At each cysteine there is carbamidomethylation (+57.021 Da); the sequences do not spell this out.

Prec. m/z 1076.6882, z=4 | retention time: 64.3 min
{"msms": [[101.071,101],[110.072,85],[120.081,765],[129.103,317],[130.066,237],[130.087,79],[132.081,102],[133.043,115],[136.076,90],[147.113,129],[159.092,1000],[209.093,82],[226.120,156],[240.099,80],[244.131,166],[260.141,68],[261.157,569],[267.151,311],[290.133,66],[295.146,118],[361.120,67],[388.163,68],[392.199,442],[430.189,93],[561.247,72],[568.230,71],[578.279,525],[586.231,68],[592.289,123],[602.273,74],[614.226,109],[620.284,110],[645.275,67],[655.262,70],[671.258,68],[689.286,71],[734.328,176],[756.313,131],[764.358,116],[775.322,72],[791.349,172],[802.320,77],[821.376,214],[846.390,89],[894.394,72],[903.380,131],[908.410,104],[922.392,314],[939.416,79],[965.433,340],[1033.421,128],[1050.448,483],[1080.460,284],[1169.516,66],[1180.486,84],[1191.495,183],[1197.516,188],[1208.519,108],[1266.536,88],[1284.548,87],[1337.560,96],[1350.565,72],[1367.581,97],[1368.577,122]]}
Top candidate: FFTSHNGMQFSTWDNDNDKYEGNCAEQDGSGWWMNK, probability 0.99
Modifications: only the fixed ones; Monoisotopic mass: 4302.7167 Da; Intensity explained: 82%; Protein match: Fibrinogen gamma chain (FGG, A0A6J2DFB1); Location: 329-364; Protein's organism: Zalophus californianus
Peak annotations: 101.071 = immonium Q, 110.072 = immonium H, 120.081 = immonium F, 129.103 = y1-H2O, 130.087 = y1-NH3, 133.043 = immonium C(cam), 136.076 = immonium Y, 147.113 = y1, 159.092 = immonium W, 244.131 = y2-NH3, 261.157 = y2, 267.151 = a2, 295.146 = b2, 361.120 = CAE internal, 388.163 = GSGW internal, 392.199 = y3, 430.189 = GWW internal, 561.247 = y4-NH3, 578.279 = y4, 592.289 = a5, 602.273 = b5-H2O, 620.284 = b5, 734.328 = b6, 764.358 = y5, 791.349 = b7, 821.376 = y6, 894.394 = a8, 908.410 = y7, 922.392 = b8, 965.433 = y8, 1033.421 = b9-NH3, 1050.448 = b9, 1080.460 = y9, 1169.516 = a10, 1180.486 = b10-NH3, 1191.495 = y10-NH3, 1197.516 = b10, 1208.519 = y10, 1266.536 = b11-H2O, 1284.548 = b11, 1337.560 = y11, 1367.581 = b12-H2O, 1368.577 = b12-H2O isotope

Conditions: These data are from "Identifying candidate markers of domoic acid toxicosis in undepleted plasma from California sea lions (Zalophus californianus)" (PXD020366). The sample material stems from Zalophus californianus. Re-analysis of undepleted plasma from California sea lions with or without chronic domoic acid toxicosis, to find candidate protein markers of the disease. 31 plasma samples (14 with toxicosis, 17 without) were analysed in randomized order by label-free shotgun proteomics, with a pooled sample as technical replicate. The protein sample was treated with trypsin for digestion. Which instrument? Orbitrap Fusion Lumos.